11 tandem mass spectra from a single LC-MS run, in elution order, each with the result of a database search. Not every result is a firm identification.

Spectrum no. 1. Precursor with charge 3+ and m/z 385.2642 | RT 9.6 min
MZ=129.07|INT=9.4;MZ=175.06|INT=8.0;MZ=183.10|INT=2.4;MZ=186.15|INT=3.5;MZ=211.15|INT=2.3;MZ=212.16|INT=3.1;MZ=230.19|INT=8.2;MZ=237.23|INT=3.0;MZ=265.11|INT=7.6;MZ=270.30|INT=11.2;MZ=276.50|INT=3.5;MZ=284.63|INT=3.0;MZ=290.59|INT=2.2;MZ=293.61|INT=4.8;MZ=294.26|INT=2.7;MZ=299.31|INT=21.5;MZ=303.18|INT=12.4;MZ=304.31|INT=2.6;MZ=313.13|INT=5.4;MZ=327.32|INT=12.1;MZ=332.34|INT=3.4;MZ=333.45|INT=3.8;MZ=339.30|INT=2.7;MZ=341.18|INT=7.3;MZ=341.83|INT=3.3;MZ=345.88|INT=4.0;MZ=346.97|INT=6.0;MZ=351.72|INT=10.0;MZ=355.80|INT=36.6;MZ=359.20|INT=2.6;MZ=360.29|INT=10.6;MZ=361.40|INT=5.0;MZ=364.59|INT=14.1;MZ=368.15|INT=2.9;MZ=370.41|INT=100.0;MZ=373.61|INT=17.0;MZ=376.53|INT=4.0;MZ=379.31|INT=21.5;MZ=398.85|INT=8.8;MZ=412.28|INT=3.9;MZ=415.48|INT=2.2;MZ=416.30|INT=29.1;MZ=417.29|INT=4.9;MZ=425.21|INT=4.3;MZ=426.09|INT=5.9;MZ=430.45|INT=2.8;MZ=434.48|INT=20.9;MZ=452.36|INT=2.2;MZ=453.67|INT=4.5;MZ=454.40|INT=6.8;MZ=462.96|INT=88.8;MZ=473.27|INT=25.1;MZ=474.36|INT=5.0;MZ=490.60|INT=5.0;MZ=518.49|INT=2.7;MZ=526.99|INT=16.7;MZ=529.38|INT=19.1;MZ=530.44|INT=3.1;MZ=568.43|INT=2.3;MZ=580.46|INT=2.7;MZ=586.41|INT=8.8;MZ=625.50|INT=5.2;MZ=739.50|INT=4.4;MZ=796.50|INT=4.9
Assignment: TKK[Carbamidomethyl]PILLKR, about even, 50% / TKKPILLK[Carbamidomethyl]R, less likely, 15% / another sequence or form, less likely, 35%
Fragment assignments (best match): y1 = 175.06, b2-H2O = 212.16, b2 = 230.19, y2 = 303.18, b8 3+ = 327.32, y8 3+ = 351.72, y6 2+ = 370.41, prec-H2O 3+ = 379.31, y3 = 416.30, y7 2+ = 462.96, y8 2+ = 526.99, y4 = 529.38, y4 isotope = 530.44, y6 = 739.50

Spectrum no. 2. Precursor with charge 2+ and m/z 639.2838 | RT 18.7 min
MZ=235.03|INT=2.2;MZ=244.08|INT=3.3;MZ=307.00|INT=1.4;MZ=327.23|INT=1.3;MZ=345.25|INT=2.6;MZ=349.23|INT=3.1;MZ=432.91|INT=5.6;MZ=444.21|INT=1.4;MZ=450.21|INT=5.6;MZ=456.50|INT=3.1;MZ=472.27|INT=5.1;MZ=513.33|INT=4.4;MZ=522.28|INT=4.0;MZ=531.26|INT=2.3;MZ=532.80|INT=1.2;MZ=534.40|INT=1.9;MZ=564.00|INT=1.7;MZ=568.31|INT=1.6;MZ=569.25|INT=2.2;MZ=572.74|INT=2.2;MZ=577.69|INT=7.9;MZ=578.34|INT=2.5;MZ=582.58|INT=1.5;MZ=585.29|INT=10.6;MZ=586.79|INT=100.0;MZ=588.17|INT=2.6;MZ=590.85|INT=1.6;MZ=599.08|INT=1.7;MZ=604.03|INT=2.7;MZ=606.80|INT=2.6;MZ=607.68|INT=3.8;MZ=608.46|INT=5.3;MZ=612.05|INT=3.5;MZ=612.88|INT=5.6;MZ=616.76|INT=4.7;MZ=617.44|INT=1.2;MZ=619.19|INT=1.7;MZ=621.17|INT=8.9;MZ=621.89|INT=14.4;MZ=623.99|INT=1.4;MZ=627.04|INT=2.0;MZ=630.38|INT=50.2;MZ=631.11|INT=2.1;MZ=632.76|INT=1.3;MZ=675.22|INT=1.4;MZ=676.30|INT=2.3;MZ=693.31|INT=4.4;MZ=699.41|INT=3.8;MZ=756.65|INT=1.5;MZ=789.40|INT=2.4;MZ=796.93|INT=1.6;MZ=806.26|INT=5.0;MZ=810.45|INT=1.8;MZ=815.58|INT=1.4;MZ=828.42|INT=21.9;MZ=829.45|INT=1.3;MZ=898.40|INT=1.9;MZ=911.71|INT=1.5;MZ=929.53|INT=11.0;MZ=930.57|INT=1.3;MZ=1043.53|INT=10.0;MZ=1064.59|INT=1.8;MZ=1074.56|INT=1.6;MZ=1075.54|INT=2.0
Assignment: [Carbamidomethyl]-REELGGETNES, more likely than not, 80% / another sequence or form, less likely, 20%
Fragment assignments: y2 = 235.03, y3 = 349.23, y4 = 450.21, b3 = 472.27, b4 = 585.29, b10 2+ = 586.79, prec-H2O 2+ = 630.38, y7-NH3 = 676.30, y7 = 693.31, b6 = 699.41, y8-NH3 = 789.40, b7 = 828.42, b7 isotope = 829.45, b8 = 929.53, b8 isotope = 930.57, b9 = 1043.53

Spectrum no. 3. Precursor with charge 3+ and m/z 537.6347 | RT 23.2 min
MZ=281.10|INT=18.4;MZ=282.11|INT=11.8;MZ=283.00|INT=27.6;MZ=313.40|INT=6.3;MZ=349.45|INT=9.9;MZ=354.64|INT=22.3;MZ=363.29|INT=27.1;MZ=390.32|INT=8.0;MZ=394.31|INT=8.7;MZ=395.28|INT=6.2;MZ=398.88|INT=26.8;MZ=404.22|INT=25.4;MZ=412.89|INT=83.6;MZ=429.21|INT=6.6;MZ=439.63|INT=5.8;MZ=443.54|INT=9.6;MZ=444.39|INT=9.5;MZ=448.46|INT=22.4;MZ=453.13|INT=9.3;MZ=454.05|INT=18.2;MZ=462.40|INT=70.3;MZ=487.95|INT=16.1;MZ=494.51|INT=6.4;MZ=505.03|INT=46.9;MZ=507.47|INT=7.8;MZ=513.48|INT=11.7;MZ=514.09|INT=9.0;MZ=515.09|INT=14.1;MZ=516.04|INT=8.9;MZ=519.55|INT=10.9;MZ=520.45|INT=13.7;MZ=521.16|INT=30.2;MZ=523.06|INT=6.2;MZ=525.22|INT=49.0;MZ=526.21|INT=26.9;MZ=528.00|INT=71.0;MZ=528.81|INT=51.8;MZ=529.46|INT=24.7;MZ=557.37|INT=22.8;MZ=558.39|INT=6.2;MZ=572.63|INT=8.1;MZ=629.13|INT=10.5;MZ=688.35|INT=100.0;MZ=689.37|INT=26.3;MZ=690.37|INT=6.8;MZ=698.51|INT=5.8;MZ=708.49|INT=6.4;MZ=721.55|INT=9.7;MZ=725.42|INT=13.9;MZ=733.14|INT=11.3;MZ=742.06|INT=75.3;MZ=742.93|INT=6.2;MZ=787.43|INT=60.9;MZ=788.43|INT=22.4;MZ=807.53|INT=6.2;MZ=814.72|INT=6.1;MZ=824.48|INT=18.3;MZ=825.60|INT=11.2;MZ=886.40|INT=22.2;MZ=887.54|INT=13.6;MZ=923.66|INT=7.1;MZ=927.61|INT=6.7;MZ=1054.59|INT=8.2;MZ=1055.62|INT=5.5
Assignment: KSGK[Carbamidomethyl]VPAVVYGYGTK, more likely than not, 70% / another sequence or form, less likely, 30%
Fragment assignments: b7 2+ = 363.29, y7 2+ = 394.31, b8 2+ = 412.89, b9 2+ = 462.40, y5 = 525.22, y10 2+ = 528.00, b5 = 557.37, b5 isotope = 558.39, b11 2+ = 572.63, y6 = 688.35, y6 isotope = 689.37, y13 2+ = 698.51, b7-NH3 = 708.49, b7 = 725.42, b14 2+ or y14-H2O 2+ = 733.14, y14 2+ = 742.06, y7 = 787.43, y7 isotope = 788.43, b8-NH3 = 807.53, b8 = 824.48, b8 isotope = 825.60, y8 = 886.40, y8 isotope = 887.54, b9 = 923.66, y10 = 1054.59, y10 isotope = 1055.62

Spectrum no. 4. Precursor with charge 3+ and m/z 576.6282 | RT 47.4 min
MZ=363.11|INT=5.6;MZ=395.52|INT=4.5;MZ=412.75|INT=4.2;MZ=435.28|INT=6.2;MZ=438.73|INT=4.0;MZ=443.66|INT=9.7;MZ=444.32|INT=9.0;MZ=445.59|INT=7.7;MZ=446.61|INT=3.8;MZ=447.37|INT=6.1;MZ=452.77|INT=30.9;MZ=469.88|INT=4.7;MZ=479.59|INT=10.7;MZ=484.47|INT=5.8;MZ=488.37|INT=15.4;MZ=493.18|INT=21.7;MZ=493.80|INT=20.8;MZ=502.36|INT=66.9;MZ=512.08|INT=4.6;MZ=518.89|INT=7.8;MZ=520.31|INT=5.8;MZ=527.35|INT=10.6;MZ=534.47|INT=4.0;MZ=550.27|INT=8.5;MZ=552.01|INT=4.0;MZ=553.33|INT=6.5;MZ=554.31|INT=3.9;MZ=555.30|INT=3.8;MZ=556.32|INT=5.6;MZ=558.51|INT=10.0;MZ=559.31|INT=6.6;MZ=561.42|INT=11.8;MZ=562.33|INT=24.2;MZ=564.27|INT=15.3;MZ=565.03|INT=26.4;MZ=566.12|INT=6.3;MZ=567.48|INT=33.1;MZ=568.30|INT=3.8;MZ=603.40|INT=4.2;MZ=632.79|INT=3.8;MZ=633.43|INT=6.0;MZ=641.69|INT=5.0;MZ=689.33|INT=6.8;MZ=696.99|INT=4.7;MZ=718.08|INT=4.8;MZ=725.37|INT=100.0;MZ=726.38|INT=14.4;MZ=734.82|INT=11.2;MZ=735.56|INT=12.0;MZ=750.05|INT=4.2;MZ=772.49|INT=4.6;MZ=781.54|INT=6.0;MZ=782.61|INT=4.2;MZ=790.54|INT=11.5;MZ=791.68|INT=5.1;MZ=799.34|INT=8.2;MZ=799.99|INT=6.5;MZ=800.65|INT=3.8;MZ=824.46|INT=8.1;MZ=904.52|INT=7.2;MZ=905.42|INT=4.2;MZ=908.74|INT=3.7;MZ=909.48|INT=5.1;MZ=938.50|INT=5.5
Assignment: [Carbamidomethyl]-VGHLPGATNVYDVNSK, less likely, 35% / VGH[Carbamidomethyl]LPGATNVYDVNSK, less likely, 35% / another sequence or form, less likely, 30%
Fragment assignments (best match): y4 = 447.37, b9 2+ = 452.77, y8 2+ = 469.88, b10 2+ = 502.36, y9 2+ = 520.31, b5 = 561.42, y5 = 562.33, y6 = 725.37, y6 isotope = 726.38, b8-H2O = 772.49, b8 = 790.54, b8 isotope = 791.68, y7 = 824.46, b9 = 904.52, b9 isotope = 905.42, y8 = 938.50

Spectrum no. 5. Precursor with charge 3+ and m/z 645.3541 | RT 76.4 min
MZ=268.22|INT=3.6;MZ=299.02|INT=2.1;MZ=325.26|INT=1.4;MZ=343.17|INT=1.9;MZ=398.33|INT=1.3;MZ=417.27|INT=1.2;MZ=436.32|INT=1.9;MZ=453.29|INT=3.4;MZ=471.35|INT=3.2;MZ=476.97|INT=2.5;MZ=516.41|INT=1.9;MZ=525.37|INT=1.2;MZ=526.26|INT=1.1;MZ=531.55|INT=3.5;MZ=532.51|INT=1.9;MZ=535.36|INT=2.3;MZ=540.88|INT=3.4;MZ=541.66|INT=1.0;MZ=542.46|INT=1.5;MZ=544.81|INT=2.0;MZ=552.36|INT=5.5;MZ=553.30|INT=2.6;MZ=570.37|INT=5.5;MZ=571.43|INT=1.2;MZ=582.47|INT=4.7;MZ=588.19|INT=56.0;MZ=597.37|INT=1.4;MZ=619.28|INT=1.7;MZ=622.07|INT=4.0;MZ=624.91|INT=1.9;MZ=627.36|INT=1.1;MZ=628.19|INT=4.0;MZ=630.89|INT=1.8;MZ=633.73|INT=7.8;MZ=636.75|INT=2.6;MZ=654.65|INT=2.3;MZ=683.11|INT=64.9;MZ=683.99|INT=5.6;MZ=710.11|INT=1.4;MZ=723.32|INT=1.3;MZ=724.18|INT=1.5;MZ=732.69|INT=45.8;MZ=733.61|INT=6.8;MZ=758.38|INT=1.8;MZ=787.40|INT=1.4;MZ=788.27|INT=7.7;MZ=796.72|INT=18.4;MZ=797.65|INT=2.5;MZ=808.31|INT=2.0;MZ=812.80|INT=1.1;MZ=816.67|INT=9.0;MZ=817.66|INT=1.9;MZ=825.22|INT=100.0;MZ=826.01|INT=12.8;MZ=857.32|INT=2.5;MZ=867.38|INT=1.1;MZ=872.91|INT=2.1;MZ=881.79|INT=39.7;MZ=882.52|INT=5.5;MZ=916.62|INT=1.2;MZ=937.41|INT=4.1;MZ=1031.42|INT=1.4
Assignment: ATIGQVGNLQH[Carbamidomethyl]ELVNVGK, more likely than not, 70% / another sequence or form, less likely, 30%
Fragment assignments: b3-H2O = 268.22, b5-H2O = 453.29, b5 = 471.35, y8 2+ = 476.97, y9 2+ = 540.88, b6-H2O = 552.36, b6 = 570.37, b6 isotope = 571.43, y16 3+ = 588.19, y11 2+ = 654.65, y12 2+ = 683.11, y13 2+ = 732.69, y14 2+ = 796.72, b15 2+ = 816.67, y15 2+ = 825.22, y16 2+ = 881.79

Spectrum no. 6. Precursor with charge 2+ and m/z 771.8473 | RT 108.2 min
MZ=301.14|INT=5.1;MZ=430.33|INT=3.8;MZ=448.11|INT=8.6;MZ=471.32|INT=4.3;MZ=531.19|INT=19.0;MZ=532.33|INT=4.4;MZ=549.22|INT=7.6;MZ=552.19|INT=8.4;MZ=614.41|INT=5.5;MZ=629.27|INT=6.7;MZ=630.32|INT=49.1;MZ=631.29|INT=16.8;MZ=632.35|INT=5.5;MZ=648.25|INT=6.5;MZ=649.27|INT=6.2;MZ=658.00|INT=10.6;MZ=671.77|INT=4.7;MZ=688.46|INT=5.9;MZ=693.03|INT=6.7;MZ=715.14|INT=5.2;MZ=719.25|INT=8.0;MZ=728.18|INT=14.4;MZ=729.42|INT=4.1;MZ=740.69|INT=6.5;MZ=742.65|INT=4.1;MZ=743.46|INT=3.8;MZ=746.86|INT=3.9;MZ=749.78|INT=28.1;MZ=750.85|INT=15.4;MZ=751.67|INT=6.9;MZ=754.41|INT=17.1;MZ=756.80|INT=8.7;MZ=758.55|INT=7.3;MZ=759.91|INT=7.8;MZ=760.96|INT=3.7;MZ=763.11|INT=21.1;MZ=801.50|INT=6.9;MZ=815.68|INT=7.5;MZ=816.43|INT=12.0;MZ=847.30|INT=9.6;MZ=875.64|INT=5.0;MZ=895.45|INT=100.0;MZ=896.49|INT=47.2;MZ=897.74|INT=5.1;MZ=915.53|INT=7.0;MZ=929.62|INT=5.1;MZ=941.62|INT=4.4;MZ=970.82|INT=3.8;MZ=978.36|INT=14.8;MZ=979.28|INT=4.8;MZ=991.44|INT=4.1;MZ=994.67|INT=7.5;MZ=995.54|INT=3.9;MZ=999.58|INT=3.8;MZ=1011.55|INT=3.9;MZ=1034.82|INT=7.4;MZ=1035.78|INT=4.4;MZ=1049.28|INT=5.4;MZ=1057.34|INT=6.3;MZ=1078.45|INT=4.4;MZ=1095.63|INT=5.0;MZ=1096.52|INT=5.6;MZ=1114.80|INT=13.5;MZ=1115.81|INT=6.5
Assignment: [Carbamidomethyl]-DQFTVPFVC[Carbamidomethyl]GC[Carbamidomethyl]R, less likely, 30% / another sequence or form, more likely than not, 70%
Fragment assignments: b2 = 301.14, b3 = 448.11, b4-H2O = 531.19, b4 = 549.22, y4 = 552.19, b5-H2O = 630.32, b5 = 648.25, b6-NH3 = 728.18, prec-H2O 2+ = 763.11, y7 = 895.45, y7 isotope = 896.49, b8 = 991.44, y9-NH3 = 1078.45, y9 = 1095.63

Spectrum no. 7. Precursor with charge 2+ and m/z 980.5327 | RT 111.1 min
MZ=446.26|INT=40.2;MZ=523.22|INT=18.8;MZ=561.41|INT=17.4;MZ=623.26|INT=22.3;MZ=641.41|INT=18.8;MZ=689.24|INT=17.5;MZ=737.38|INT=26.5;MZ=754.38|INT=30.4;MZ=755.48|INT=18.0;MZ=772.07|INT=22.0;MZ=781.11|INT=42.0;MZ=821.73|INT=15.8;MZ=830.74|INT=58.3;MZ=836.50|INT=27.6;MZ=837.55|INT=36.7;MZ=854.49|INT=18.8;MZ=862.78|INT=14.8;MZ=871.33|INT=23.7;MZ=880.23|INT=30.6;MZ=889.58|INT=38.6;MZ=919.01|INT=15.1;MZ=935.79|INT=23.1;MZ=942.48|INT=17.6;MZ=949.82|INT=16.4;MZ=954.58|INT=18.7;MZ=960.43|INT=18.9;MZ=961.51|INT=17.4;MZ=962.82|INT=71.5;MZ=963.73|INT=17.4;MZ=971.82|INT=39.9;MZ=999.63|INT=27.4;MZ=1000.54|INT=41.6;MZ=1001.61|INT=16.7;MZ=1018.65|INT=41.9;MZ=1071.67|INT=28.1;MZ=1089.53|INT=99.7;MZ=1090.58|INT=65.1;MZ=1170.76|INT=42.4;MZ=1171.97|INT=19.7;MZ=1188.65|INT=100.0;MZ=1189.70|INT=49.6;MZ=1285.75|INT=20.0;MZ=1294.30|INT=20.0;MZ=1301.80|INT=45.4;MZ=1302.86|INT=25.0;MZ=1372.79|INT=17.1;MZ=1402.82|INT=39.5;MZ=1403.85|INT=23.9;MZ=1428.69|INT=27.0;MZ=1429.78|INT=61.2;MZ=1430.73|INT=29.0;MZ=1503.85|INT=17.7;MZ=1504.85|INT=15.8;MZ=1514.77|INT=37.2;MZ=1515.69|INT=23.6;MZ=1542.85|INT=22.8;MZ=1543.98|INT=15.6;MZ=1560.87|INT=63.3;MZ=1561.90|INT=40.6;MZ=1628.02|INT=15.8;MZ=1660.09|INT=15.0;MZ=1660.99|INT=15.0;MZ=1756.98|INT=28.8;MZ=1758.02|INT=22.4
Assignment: [Carbamidomethyl]-GSVVGTTLVAETVKDLEGK, about even, 55% / another sequence or form, about even, 45%
Fragment assignments: y4 = 446.26, y5 = 561.41, b7-H2O = 641.41, b8-H2O = 754.38, b8-H2O isotope = 755.48, y15-H2O 2+ = 772.07, y15 2+ = 781.11, y16 2+ = 830.74, y17 2+ = 880.23, y8 = 889.58, b10 = 942.48, prec-H2O 2+ = 971.82, y9 = 1018.65, b11 = 1071.67, y10 = 1089.53, y10 isotope = 1090.58, y11 = 1188.65, y11 isotope = 1189.70, y12 = 1301.80, y12 isotope = 1302.86, y13 = 1402.82, y13 isotope = 1403.85, y14 = 1503.85, y14 isotope = 1504.85, b15 = 1514.77, b15 isotope = 1515.69, y15-H2O = 1542.85, y15-H2O isotope = 1543.98, y15 = 1560.87, y15 isotope = 1561.90, b16 = 1628.02, y16 = 1660.09, y16 isotope = 1660.99, b17 = 1756.98, b17 isotope = 1758.02

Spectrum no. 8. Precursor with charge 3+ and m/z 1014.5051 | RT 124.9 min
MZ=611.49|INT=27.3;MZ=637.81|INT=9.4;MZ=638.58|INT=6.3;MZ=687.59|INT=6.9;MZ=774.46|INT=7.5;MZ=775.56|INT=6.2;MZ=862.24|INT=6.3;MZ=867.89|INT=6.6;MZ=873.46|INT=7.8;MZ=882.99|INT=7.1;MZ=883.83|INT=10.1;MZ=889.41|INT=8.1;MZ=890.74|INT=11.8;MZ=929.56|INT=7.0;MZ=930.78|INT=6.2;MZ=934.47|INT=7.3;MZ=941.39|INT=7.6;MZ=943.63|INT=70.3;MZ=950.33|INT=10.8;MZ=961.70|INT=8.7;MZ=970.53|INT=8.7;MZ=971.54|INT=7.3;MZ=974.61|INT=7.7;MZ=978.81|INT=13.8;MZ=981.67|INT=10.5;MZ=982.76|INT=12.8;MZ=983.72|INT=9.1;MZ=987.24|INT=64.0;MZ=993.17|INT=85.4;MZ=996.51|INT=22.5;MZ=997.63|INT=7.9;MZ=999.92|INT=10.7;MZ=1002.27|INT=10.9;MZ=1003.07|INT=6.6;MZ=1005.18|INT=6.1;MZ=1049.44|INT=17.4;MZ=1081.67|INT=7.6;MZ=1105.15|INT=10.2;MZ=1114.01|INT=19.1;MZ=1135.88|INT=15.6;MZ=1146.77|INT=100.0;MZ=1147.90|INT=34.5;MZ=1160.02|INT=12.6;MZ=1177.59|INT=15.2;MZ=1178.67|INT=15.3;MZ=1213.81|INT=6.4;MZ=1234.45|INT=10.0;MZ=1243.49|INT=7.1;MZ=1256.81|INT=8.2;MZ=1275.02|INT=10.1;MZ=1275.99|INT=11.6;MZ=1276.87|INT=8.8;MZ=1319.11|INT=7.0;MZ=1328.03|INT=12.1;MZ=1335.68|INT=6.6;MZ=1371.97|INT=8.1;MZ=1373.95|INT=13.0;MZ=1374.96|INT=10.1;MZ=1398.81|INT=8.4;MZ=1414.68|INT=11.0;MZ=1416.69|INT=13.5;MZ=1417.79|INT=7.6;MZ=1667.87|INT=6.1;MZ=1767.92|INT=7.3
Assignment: ELESDLKEGC[Carbamidomethyl]DM[Oxidation]MIVKPALSYLDIVR with an M+1 precursor, about even, 50% / ELESDLKEGC[Carbamidomethyl]DMM[Oxidation]IVKPALSYLDIVR with an M+1 precursor, about even, 40%
Fragment assignments (best match): y15 2+ = 882.99, y23 3+ = 890.74, y8-NH3 = 961.70, y8 = 978.81, b17 2+ = 996.51, y18 2+ or y9 = 1049.44, y19 2+ = 1114.01, y10 = 1146.77, y10 isotope = 1147.90, y20 2+ = 1177.59, b21 2+ = 1213.81, y21 2+ = 1234.45, y11-H2O = 1256.81, y11 = 1275.02, b23 2+ = 1328.03, y12 = 1373.95, y12 isotope = 1374.96, b14 = 1667.87

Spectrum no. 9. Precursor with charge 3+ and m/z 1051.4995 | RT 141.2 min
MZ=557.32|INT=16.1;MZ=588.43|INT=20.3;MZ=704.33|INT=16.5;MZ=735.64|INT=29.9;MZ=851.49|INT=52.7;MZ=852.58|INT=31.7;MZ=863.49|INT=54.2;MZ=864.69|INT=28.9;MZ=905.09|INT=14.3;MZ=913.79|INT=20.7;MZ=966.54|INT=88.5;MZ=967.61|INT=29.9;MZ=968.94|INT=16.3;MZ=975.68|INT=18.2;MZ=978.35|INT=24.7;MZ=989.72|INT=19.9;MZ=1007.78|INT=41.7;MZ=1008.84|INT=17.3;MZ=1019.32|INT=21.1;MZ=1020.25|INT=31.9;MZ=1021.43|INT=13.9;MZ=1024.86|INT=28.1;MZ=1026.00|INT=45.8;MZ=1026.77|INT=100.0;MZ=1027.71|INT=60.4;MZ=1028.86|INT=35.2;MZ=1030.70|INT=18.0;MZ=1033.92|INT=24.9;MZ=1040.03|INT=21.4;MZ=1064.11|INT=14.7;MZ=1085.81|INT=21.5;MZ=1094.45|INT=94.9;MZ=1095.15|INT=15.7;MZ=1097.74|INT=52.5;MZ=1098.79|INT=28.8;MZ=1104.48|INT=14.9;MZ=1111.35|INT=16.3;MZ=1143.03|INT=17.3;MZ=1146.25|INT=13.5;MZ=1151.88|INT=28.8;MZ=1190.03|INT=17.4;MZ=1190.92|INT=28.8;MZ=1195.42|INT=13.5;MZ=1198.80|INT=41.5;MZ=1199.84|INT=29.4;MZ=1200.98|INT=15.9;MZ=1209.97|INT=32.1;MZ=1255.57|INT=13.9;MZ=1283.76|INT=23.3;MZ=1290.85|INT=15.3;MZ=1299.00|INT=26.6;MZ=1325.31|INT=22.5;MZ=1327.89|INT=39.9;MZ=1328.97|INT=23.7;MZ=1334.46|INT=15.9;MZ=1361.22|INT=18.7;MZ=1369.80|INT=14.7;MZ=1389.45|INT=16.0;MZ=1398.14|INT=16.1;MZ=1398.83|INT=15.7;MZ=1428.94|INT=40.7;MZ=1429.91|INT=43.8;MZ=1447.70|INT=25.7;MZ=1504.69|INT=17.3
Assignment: [Carbamidomethyl]-GKENAFFDPNTEM[Oxidation]GLTETAYQFTAGVLK, less likely, 20% / GK[Carbamidomethyl]ENAFFDPNTEM[Oxidation]GLTETAYQFTAGVLK, less likely, 10% / another sequence or form, more likely than not, 70%
Fragment assignments (best match): b5 = 557.32, y6 = 588.43, b6 or b12 2+ = 704.33, y7 = 735.64, b7 = 851.49, b7 isotope = 852.58, y8 = 863.49, b16 2+ = 913.79, b8 = 966.54, b8 isotope = 967.61, b17 2+ = 978.35, y9 = 1026.77, y9 isotope = 1027.71, b19 2+ = 1064.11, y20 2+ = 1094.45, y10 = 1097.74, y10 isotope = 1098.79, y21 2+ = 1151.88, y11 = 1198.80, y11 isotope = 1199.84, b21 2+ = 1209.97, y23 2+ = 1299.00, y12 = 1327.89, y12 isotope = 1328.97, y24 2+ = 1334.46, y13 = 1428.94, y13 isotope = 1429.91

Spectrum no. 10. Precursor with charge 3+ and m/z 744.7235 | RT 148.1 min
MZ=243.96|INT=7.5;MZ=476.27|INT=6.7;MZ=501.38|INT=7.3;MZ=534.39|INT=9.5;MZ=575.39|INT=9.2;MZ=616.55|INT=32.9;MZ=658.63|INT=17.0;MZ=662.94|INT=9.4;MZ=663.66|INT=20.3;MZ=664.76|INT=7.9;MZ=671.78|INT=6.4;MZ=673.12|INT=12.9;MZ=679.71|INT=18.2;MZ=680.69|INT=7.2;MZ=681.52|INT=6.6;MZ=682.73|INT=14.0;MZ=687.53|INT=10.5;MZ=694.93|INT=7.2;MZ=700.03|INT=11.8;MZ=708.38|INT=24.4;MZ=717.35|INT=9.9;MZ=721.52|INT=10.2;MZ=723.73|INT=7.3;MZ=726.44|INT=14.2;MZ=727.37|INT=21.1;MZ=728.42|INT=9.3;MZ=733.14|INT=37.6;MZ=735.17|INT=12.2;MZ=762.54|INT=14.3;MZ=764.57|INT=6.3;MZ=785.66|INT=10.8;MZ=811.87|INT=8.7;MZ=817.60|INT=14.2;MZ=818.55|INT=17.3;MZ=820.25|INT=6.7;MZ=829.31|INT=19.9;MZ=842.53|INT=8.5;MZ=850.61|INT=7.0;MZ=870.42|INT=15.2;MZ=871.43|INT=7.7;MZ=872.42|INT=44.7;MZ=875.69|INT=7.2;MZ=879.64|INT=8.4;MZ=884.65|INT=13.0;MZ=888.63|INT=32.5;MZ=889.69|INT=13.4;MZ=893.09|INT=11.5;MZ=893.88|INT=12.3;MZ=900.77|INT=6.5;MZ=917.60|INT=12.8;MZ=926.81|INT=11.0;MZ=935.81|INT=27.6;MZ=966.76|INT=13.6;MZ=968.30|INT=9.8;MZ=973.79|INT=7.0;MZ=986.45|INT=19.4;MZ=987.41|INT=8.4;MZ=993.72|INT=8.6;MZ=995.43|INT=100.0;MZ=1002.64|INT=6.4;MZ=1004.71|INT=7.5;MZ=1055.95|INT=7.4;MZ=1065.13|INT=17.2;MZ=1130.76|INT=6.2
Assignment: NEGFQELVK[Carbamidomethyl]EIANQVLDTK, about even, 60% / NEGFQELVKE[Carbamidomethyl]IANQVLDTK, less likely, 10% / another sequence or form, less likely, 30%
Fragment assignments (best match): y4 = 476.27, y9 2+ = 501.38, y5 = 575.39, b10 2+ = 616.55, y11 2+ = 658.63, b11 2+ = 673.12, y12 2+ or b12 2+ = 708.38, y13 2+ = 764.57, y7 = 817.60, b7 = 818.55, y14 2+ = 829.31, y8 = 888.63, y8 isotope = 889.69, y15 2+ = 893.09, b8 = 917.60, b16-H2O 2+ = 926.81, b16 2+ = 935.81, y16 2+ = 966.76, y17 2+ = 995.43, y10 = 1130.76

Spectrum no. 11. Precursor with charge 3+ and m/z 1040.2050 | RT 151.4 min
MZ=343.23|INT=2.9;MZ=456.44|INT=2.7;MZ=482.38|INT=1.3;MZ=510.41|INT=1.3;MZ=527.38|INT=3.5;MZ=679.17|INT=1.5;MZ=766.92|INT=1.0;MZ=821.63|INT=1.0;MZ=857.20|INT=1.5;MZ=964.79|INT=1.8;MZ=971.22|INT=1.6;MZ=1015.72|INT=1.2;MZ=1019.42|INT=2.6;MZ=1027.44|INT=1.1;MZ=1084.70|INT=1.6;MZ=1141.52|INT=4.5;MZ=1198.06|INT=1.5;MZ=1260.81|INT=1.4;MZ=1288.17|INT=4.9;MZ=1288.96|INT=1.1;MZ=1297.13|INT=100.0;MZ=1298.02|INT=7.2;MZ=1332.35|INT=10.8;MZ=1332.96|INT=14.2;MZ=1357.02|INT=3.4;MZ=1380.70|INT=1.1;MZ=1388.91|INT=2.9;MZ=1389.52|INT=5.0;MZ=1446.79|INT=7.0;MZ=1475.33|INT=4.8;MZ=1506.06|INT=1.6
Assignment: [Carbamidomethyl]-LGDLAPTLLDLLNVEQPEDMTGESLIKH, less likely, 35% / another sequence or form, more likely than not, 65%
Fragment assignments: b3 = 343.23, b4 = 456.44, b5 = 527.38, y20 2+ = 1141.52, y23 2+ = 1297.13, y24 2+ = 1332.35, y12 = 1357.02, b14 = 1506.06

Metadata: Sample origin: Staphylococcus aureus subsp. aureus str. Newman. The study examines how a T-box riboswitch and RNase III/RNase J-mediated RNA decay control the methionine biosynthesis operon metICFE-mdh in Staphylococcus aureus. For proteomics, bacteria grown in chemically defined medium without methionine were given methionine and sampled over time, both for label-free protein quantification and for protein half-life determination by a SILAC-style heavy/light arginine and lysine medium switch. Experimental condition: strain: Newman; material: cells; medium: chemically defined medium without methionine; treatment: methionine addition after methionine deprivation; dose: 10 mM methionine; time: 60 min after methionine addition; method: Orbitrap Elite, label-free. Digestion enzyme: trypsin. How were the ions fragmented? By CID. The fragment scans are low resolution (about ±0.5 m/z).